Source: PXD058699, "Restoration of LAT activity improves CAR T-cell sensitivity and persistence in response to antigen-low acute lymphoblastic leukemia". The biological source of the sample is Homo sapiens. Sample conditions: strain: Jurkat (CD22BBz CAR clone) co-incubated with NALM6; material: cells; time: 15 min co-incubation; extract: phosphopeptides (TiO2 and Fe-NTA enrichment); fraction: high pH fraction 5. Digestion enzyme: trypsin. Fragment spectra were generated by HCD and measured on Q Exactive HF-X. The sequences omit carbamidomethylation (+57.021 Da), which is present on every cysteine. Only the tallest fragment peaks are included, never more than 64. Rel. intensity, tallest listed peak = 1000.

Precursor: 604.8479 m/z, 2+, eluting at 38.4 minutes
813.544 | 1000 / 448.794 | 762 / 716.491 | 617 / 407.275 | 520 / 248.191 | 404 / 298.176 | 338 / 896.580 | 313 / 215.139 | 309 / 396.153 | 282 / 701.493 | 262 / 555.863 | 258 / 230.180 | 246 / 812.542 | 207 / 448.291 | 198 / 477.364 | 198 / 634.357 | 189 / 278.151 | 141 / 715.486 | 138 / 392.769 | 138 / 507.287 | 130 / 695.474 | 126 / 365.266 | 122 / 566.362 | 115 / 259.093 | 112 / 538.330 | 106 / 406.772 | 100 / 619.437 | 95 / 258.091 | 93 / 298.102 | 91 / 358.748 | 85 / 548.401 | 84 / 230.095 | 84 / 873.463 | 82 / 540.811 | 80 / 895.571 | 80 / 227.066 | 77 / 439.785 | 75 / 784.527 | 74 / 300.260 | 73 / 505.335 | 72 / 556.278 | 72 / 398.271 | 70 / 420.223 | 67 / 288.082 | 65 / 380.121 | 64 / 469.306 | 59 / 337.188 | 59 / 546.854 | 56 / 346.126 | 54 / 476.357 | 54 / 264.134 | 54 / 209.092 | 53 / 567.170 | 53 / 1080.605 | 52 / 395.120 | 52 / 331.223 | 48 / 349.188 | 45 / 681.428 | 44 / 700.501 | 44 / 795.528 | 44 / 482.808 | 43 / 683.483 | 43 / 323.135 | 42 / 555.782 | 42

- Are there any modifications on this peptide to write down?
  Yes. Reportable: phosphorylation on T3, a SILAC label on K9 and a SILAC label on K11.

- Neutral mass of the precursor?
  1207.681 Da, from (m/z − 1.00728) × 2.

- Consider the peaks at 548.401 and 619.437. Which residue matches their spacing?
  They sit 71.036 apart, and that matches alanine (A) (residue mass 71.037).

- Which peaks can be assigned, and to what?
  y2+	248.191
y4+	477.364
y5+	548.401
y6+	619.437
y7+	716.491
y7++	358.748
y8+	813.544
y8++	407.275
b2+	215.139
b3+	396.153
y2-H2O+	230.180
y9-H3PO4+	896.580
y9-H3PO4++	448.794
y10-H3PO4++	505.335
b3-H3PO4+	298.176
b7-H3PO4+	634.357
p-H3PO4++	555.863
int(PPAA)	337.188
int(APK(+4)P)	398.271
int(PAAPK(+4))	469.306
int(PPAAPK(+4))	566.362

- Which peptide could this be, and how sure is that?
  TIT(ph)PPAAPK(+4)PK(+4) (firm, 99%)

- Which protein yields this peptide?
  PHD finger protein 21A (PHF21A, Q96BD5), residues 348 to 358.

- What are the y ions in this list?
  y2, y4, y5, y6, y7 and y8.